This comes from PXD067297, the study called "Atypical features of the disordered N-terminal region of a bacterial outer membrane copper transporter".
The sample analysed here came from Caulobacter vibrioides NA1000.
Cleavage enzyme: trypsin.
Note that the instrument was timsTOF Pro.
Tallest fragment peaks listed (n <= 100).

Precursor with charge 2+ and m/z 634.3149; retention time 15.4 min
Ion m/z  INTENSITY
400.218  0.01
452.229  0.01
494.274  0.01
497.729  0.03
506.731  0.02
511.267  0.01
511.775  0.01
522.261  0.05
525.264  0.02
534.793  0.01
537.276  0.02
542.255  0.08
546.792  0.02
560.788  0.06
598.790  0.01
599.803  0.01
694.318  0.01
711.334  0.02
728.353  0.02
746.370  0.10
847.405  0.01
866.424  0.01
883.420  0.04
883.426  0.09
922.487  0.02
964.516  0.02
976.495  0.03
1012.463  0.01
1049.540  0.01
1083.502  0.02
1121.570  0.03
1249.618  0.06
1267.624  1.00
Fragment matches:
- GDKV internal, 400.22
- y10-H2O++, 497.73
- y10++, 506.73
- b5, 522.26
- b11++, 525.26
- y11++, 542.26
- b12++, 560.79
- y12++, 598.79
- b7, 694.32
- y8-H2O, 728.35
- y8, 746.37
- y9, 883.43
- y10, 1012.46
- b11, 1049.54
- y11, 1083.50
- precursor, 1267.62
Rank 1: ALAEHGDKVGAAE - confident, 99%
Modified residues: none; Formula: C53H86N16O20; Share of listed intensity explained: 81%; Bonds covered: 8 of 12; Protein match: Chaperone protein DnaK (dnaK, P20442); Residues: 544-556; Organism: Caulobacter vibrioides; Neutral mass: 1266.615 Da; Specificity: one end was not made by the enzyme; Order taken from the database: G6-D7, K8-A11